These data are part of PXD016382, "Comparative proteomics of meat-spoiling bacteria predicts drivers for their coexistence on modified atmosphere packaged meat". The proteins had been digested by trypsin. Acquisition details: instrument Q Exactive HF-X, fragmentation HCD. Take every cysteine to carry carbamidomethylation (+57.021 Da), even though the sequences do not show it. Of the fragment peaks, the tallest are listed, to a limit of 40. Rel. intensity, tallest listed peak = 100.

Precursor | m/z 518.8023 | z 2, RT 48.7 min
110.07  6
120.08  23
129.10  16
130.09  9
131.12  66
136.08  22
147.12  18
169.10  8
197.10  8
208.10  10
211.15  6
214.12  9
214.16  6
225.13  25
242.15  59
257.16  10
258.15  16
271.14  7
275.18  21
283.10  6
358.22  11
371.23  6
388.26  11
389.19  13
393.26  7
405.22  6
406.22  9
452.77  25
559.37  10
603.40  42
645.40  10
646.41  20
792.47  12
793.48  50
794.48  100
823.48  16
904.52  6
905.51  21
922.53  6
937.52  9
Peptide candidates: {"VNGYPLFVK": "secure, 99%"}
Monoisotopic mass: 1035.5753 Da
Precursor error: +14.2 ppm
Intensity explained: 27%
Bond coverage: 6 of 8
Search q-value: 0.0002
Precursor neutral mass: 1035.590 Da
Order not fixed by the main ion series: P5-L6, F7-V8
Labelled peaks: 120.08 Imm-F, 129.10 y1-H2O, 130.09 y1-NH3, 136.08 Imm-Y, 147.12 y1, 197.10 b2-NH3, 214.12 b2, 271.14 b3, 358.22 int PLF, 393.26 y3, 603.40 y5, 823.48 y7, 937.52 y8